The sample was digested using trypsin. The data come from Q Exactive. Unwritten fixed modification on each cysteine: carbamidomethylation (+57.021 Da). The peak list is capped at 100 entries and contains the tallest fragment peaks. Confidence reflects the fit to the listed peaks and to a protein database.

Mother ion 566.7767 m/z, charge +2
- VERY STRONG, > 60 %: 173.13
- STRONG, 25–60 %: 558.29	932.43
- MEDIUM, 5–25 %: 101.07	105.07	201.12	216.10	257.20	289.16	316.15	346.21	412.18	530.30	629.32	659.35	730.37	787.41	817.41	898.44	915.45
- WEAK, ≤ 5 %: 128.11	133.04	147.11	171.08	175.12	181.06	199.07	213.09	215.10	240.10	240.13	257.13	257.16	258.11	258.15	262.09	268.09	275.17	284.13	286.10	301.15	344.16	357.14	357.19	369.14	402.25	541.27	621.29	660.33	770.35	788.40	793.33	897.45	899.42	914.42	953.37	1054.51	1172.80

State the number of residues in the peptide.
The peptide is 11 residues long.

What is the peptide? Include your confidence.
TVDSTAPDAQK
Match confidence: 99%

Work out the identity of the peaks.
- 101.07: immonium Q
- 147.11: y1
- 173.13: a2
- 201.12: b2
- 213.09: PD internal
- 215.10: VD internal
- 257.16: y2-H2O
- 258.15: y2-NH3
- 275.17: y2
- 284.13: APD internal
- 316.15: b3
- 346.21: y3
- 412.18: PDAQ internal
- 558.29: y5
- 629.32: y6
- 730.37: y7
- 817.41: y8
- 914.42: y9-H2O
- 932.43: y9
Likely interfering peptide: SQQQEQINR, charge 2, m/z 565.78; its peaks: y1 175.12, b2 216.10, y2 289.16, b3 344.16, y3 402.25, y4 530.30, y5 659.35, y6 787.41